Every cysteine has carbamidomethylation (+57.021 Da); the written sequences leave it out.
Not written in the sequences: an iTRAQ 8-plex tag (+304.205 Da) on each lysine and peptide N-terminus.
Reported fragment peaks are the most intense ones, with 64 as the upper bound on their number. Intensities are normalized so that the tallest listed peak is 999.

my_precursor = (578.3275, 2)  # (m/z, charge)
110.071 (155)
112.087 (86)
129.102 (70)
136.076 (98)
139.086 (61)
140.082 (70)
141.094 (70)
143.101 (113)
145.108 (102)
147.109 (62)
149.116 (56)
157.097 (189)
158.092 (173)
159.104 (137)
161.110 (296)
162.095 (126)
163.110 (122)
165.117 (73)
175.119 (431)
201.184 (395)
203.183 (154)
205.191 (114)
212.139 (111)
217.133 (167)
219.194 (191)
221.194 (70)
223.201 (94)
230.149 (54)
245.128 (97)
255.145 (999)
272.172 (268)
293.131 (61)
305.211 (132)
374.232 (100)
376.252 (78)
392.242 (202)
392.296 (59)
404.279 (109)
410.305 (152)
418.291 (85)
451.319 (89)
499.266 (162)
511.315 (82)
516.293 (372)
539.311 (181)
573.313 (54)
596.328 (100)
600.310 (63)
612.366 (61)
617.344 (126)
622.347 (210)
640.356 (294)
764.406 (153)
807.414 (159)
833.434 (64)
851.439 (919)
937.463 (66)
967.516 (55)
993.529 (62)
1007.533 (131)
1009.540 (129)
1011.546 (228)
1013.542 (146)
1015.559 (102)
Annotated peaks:
y1: 175.119
y2: 272.172
y4: 516.293
y5: 617.344
y6: 764.406
b1: 392.242
b2: 539.311
b3: 640.356
y1-17: 158.092
y2-17: 255.145
y4-17: 499.266
y5-17: 600.310
b3-18: 622.347
a2: 511.315
a3: 612.366
immonium R-17: 112.087
whole tag: 305.211
Best candidate: SFTPFPR
ID confidence: 95%
Chemical formula: C48[13C]7H82N13[15N]O13
Intensity explained: 39%
Backbone bonds with an ion: 5 of 6
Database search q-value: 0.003
Source protein: Uncharacterized protein (PTTT1_LOCUS12779, A0A8J9X1P6)
Stretches of unproven order: P4-F5

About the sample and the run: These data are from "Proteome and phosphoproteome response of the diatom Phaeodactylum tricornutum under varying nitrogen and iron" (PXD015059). The material is from Phaeodactylum tricornutum. Sample details: material: cells. Proteins were subjected to digestion with trypsin. The mass spectrometer was LTQ Orbitrap Velos.